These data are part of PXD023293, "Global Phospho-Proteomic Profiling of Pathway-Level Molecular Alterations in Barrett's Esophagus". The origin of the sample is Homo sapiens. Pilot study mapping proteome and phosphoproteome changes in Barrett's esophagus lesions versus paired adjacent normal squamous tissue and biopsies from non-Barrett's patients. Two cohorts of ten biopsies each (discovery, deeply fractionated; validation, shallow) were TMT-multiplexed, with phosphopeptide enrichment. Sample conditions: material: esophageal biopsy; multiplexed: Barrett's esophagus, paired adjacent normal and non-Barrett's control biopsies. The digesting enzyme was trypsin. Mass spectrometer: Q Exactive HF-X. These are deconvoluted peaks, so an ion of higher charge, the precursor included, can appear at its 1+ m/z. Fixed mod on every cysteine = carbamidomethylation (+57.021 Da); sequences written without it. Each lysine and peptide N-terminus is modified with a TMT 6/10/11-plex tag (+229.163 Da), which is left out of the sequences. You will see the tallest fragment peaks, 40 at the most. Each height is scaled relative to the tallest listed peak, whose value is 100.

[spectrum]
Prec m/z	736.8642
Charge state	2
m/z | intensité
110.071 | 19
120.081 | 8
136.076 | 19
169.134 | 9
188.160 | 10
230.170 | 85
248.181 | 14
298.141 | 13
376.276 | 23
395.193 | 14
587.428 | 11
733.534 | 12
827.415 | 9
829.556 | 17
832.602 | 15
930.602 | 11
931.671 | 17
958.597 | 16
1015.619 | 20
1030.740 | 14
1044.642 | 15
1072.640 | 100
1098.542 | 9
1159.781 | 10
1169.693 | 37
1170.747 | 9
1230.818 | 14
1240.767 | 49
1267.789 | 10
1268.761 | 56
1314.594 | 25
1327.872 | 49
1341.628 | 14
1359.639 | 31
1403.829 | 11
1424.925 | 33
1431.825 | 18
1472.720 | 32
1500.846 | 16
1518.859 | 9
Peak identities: [(827.415, "b5"), (1098.542, "b7"), (1341.628, "b9"), (1472.720, "precursor"), (120.081, "immonium F"), (230.170, "intact tag")]
Proposed peptide: FSTFDRDQDL
Estimated confidence: 50%
Runners-up: anything else, 50%